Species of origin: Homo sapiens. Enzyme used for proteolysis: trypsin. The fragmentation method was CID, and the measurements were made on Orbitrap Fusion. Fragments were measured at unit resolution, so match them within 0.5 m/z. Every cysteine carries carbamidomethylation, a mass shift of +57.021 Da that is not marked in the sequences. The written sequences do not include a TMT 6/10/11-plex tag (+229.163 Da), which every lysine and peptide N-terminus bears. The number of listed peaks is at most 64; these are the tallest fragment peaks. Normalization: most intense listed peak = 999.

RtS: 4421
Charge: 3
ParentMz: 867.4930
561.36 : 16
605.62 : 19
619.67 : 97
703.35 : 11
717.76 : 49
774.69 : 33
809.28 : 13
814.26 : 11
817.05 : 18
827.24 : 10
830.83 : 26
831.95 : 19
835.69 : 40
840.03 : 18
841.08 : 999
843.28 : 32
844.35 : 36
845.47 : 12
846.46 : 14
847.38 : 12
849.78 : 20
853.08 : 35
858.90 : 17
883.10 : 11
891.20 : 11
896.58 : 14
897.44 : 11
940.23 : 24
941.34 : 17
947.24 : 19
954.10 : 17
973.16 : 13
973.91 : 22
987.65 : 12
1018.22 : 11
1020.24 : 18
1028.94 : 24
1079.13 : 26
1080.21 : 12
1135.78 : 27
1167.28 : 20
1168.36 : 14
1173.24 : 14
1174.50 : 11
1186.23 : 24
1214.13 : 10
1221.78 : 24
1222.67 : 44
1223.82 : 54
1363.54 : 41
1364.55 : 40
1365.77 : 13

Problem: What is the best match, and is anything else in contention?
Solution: TLTYTAKPVGGIGGGGGPPTGAGR
Conf.: very strong

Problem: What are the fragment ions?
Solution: b7 2+ = 619.67, y17 = 1363.54, y17 M+1 = 1364.55, y23 2+ = 1135.78, b12 2+ = 830.83, y22 2+ = 1079.13, y12 = 940.23, y12 M+1 = 941.34

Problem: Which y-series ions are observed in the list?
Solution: y12, y17, y22 and y23.